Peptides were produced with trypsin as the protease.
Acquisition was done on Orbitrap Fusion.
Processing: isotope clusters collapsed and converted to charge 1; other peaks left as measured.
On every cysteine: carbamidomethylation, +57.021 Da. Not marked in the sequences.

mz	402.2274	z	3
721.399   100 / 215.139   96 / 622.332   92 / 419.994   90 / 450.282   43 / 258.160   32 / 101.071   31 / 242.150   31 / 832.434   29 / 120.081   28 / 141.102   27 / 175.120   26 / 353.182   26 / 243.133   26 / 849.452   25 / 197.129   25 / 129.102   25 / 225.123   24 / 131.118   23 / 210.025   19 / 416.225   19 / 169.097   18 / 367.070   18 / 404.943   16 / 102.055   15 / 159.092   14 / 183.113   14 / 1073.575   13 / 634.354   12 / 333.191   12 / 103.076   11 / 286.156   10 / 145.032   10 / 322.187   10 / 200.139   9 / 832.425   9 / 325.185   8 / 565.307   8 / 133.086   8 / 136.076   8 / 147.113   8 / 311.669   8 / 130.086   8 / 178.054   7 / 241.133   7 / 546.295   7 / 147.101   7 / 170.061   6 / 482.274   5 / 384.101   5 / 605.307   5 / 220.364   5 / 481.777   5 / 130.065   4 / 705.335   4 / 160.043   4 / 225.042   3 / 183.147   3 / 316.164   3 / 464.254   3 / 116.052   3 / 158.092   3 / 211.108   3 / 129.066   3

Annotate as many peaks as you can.
y6 (721.399) | a2 (215.139) | y5 (622.332) | y3 (450.282) | Q immonium (101.071) | int LQ (242.150) | y7-NH3 (832.434) | F immonium (120.081) | y1 (175.120) | b2 (243.133) | y7 (849.452) | b2-H2O (225.123) | y7-H2O 2+ (416.225) | E immonium (102.055) | y9-H2O (1073.575) | y2 (322.187) | y4 (565.307) | y5 2+ (311.669) | y9 2+ (546.295) | y5-NH3 (605.307) | y8 2+ (481.777) | y1-NH3 (158.092)

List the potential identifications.
IELQVGDKFR (99%)

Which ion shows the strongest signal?
The ion observed at m/z 721.399 is y6. It represents the last 6 residues (VGDKFR), charge 1+.

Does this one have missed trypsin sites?
Cleavage did not occur after K8; the total is 1.

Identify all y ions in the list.
y1, y2, y3, y4, y5, y6, y7, y8 and y9.

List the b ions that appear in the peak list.
b2.